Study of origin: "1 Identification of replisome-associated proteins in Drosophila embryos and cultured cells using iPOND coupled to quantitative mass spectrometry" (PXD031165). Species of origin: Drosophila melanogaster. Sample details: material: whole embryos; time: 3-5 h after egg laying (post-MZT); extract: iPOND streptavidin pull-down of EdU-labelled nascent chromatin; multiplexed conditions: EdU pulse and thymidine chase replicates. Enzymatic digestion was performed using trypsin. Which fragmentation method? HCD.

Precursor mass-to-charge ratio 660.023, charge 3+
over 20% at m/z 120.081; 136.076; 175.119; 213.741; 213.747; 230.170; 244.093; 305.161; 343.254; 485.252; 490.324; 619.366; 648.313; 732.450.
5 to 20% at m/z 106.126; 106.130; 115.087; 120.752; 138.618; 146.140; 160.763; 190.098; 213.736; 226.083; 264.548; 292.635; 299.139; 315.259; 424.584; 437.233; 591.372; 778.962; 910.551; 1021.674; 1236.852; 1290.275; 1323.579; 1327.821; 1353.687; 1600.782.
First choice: (tmt)-LFELLDQEIYYFR - 0.99
Modifications: a TMT 6/10/11-plex tag on the N-terminus | Chemical formula: C93[13C]4H141N18[15N]O25 | Calculated monoisotopic mass: 1977.0451 Da | Backbone bonds with an ion: 7 of 12 | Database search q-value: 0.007 | Stretches of unproven order: L5-I9, Y11-F12
Peak annotations: 175.119: y1, 485.252: y3, 648.313: y4, 343.254: b1, 490.324: b2, 619.366: b3, 732.450: b4, 305.161: y2-NH3, 315.259: a1, 591.372: a3, 244.093: int. DQ, 120.081: imm F, 136.076: imm Y, 230.170: cleaved tag